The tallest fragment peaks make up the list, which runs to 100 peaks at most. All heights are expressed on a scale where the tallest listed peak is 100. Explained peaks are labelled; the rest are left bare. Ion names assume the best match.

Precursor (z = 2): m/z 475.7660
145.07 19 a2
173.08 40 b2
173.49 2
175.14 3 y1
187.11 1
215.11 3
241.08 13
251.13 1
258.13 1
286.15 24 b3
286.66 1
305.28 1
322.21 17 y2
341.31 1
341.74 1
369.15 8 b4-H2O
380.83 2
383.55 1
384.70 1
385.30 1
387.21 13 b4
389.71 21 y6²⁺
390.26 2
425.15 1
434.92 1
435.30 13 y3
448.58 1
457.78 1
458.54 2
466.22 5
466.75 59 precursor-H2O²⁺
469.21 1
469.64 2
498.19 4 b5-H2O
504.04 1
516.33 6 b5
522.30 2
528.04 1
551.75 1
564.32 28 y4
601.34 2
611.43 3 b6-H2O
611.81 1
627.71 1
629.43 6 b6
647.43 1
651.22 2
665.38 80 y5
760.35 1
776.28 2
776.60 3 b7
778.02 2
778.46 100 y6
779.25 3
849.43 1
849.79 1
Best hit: TALTELFR
ID confidence: 99%
Modified residues: none; Chemical formula: C43H71N11O13; Calculated mass: 949.5233 Da; Error: -6.1 ppm; Intensity explained: 86%; Cleavages seen: 6 of 7; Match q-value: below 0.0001; Neutral mass: 949.517 Da; Order not shown by the fragments: T1-A2

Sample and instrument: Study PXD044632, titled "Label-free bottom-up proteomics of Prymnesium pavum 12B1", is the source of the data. The material is from Prymnesium parvum. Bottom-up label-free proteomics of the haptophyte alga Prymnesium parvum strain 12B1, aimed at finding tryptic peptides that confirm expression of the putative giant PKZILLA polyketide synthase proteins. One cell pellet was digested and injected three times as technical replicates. Digestion protease: trypsin. MS2 spectra: CID, acquired on Orbitrap Fusion. Fragments were measured at unit resolution, so match them within 0.5 m/z.